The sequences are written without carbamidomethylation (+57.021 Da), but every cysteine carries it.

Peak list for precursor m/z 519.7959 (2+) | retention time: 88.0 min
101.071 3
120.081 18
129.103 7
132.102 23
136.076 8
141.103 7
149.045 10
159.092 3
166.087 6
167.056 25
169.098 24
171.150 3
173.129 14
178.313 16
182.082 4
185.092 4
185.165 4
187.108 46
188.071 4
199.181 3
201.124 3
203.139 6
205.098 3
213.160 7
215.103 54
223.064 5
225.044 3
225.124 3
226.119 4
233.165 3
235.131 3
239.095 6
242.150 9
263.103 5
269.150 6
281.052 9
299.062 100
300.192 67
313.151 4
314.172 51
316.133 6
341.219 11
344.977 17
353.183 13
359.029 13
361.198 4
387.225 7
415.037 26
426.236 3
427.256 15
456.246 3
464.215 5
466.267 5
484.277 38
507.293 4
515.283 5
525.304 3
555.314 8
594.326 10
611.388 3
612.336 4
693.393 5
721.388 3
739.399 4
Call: DVVLQPSPAL
Match confidence: 99%
Chemical formula: C47H79N11O15 | Intensity explained: 54% | Protein: Lysosomal alpha-glucosidase (GAA, P10253) | Position in protein: 319-328 | Measured neutral mass: 1037.577 Da | Residues the ladder does not order: D1-V2
Fragment matches: y1 = 132.102 | y2 = 203.139 | y3 = 300.192 | y4 = 387.225 | y5 = 484.277 | y6 = 612.336 | b2 = 215.103 | b3 = 314.172 | b4 = 427.256 | b5 = 555.314 | b7 = 739.399 | y5-H2O = 466.267 | y6-H2O = 594.326 | b7-H2O = 721.388 | a2 = 187.108 | int. PA-CO = 141.103 | int. PA = 169.098 | int. PS = 185.092 | int. VL-CO = 185.165 | int. VL = 213.160 | int. QP = 226.119 | int. LQ = 242.150 | int. QPS = 313.151 | int. VLQ = 341.219 | int. PSPA = 353.183 | int. LQPS = 426.236 | imm. Q = 101.071

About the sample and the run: Biological source: Homo sapiens. Sample conditions: method: Orbitrap Fusion Lumos, chymotrypsin digest, EThcD. Enzyme: chymotrypsin. The experiment used HCD for fragmentation.